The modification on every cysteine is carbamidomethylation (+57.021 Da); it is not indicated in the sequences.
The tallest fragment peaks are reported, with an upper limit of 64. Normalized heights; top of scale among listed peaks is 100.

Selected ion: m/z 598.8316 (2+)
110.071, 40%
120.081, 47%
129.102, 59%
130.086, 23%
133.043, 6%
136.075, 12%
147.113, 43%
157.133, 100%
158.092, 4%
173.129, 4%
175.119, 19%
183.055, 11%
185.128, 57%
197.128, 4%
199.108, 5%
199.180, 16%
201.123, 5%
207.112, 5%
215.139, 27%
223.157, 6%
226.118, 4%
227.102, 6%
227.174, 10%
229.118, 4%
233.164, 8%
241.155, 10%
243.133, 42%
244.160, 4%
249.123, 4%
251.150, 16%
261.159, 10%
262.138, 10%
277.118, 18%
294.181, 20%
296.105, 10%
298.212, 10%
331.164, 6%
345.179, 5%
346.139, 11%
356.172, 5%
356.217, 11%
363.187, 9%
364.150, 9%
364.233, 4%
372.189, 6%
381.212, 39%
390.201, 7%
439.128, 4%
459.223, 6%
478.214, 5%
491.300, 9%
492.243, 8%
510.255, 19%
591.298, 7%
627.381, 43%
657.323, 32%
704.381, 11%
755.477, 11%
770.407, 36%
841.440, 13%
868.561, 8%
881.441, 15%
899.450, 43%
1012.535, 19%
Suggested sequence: ALIELFESFK 99%
Mods: none; Molecular formula: C58H89N11O16; Calculated monoisotopic mass: 1195.6489 Da; Precursor error: -0.2 ppm; Share of listed intensity explained: 69%; Neutral mass: 1195.649 Da; Order taken from the database: A1-L2
Matched peaks:
  120.081 F immonium
  129.102 y1-18
  130.086 y1-17
  147.113 y1
  157.133 a2
  185.128 b2
  199.180 internal LI-28
  215.139 internal IE-28
  227.174 internal LI
  233.164 internal LF-28
  243.133 internal IE
  249.123 internal FE-28
  261.159 internal LF
  277.118 internal FE
  294.181 y2
  298.212 b3
  346.139 internal FES-18
  356.217 internal LIE
  364.150 internal FES
  372.189 internal ELF-18
  381.212 y3
  390.201 internal ELF
  492.243 y4-18
  510.255 y4
  657.323 y5
  770.407 y6
  881.441 y7-18
  899.450 y7
  1012.535 y8

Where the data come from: Species in the dataset: Spodoptera frugiperda and Trichoplusia ni. The sample: strain: Sf21; material: cells; extract: tryptic peptides, high pH reversed-phase prefractionated; method: MaxQuant Andromeda peak list, HCD FTMS. Digestion: trypsin. These are deconvoluted peaks, so an ion of higher charge, the precursor included, can appear at its 1+ m/z.